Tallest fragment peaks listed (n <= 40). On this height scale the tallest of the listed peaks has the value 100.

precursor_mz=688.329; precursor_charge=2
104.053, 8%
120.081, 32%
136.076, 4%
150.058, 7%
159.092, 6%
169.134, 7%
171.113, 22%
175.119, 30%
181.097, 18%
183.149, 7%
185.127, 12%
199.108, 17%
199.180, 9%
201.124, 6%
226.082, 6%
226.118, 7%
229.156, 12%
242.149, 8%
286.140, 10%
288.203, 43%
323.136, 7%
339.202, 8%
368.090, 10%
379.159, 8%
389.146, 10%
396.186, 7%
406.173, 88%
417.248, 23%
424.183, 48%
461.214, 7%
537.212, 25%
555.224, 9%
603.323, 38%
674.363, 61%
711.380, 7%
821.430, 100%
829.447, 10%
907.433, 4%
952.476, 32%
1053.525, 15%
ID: (-17.03)-QNPTMFAWEIR [confident, 99%]
Molecular formula: C63H90N16O17S
Calculated mass: 1374.6391 Da
Matched intensity: 81%
Order not fixed by the main ion series: Q1-N2
Peak labels: M immonium at 104.05, F immonium at 120.08, W immonium at 159.09, internal-PT-CO at 171.11, y1 at 175.12, internal-PT-H2O at 181.10, internal-PT at 199.11, b2 at 226.08, y2 at 288.20, b3 at 323.14, a4 at 396.19, b4-H2O at 406.17, y3 at 417.25, b4 at 424.18, b5-H2O at 537.21, b5 at 555.22, y4 at 603.32, y5 at 674.36, y6 at 821.43, y7 at 952.48, y8 at 1053.53

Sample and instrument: Sample: Homo sapiens. Sample details: material: formalin-fixed paraffin-embedded tumor tissue; clinical group: diffuse large B-cell lymphoma; mixed: patient tumor and super-SILAC cell line standard; extract: tryptic peptides, strong anion exchange fractionation. Enzyme: trypsin. Fragmentation technique: HCD.